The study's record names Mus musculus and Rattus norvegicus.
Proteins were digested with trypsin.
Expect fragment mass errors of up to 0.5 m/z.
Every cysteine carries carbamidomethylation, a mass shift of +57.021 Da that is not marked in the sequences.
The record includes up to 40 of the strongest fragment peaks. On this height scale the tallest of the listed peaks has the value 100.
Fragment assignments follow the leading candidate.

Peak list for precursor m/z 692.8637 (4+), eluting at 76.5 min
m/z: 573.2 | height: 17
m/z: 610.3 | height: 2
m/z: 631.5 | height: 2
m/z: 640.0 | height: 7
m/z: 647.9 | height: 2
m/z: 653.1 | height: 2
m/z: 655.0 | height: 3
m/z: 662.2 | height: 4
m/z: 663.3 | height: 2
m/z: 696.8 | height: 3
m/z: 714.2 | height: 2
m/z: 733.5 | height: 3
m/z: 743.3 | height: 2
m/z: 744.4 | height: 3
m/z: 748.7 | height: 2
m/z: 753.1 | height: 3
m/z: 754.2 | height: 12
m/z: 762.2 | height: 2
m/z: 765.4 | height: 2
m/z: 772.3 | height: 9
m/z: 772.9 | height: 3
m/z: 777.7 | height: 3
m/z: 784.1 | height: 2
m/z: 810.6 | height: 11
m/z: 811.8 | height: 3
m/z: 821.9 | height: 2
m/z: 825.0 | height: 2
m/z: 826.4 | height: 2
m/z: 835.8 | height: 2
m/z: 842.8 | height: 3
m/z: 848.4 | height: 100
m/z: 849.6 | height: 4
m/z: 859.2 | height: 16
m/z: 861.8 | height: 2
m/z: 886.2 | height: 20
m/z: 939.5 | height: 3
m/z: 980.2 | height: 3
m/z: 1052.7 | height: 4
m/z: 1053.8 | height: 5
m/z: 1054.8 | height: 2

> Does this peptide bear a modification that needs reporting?
No reportable modification.

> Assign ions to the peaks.
754.2 -> y12^2+ | 573.2 -> y14^3+ +PL | 980.2 -> y16^2+ +EL | 1053.8 -> y17^2+ +F | 772.3 -> y19^3+ +AH | 848.4 -> y21^3+ +LD | 886.2 -> y22^3+ +L | 939.5 -> b8 | 810.6 -> b7 or y13^2+ | 859.2 -> y14^2+ or b15^2+

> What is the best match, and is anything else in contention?
1. ILLDAHFELPLDIPEEEARYWAK (99%)